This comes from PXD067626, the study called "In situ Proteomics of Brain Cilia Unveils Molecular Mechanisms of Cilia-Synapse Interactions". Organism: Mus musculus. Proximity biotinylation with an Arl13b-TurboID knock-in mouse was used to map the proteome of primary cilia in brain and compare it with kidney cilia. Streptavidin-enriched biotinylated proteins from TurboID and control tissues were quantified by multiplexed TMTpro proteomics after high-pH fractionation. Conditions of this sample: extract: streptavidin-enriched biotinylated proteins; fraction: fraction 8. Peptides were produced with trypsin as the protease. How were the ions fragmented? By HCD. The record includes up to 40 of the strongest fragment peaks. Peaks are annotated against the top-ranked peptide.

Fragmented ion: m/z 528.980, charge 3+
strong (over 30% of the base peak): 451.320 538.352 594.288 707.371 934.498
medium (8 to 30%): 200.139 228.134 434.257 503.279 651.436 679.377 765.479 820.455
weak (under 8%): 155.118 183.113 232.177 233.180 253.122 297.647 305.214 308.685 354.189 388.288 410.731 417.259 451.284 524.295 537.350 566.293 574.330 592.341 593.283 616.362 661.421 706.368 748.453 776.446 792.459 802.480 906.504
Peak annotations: 200.139 is internal-IN-CO, 228.134 is internal-IN, 305.214 is cleaved tag, 434.257 is b1+, 451.320 is y1+, 538.352 is y2+, 566.293 is a2+, 594.288 is b2+, 651.436 is y3+, 679.377 is a3+, 707.371 is b3+, 748.453 is y4-NH3+, 765.479 is y4+, 792.459 is a4+, 820.455 is b4+, 906.504 is a5+, 934.498 is b5+
Best hit: [TMTpro]-EC[Carbamidomethyl]LINISK[TMTpro] (almost certain)
PTMs: a TMTpro tag on the N-terminus, carbamidomethylation on C2 and a TMTpro tag on K8 | Monoisotopic mass: 1583.9202 Da | Intensity explained: 83% | Backbone bonds with an ion: 7 of 7 | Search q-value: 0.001 | Protein's organism: Mus musculus | Neutral mass: 1583.918 Da | Stretches of unproven order: none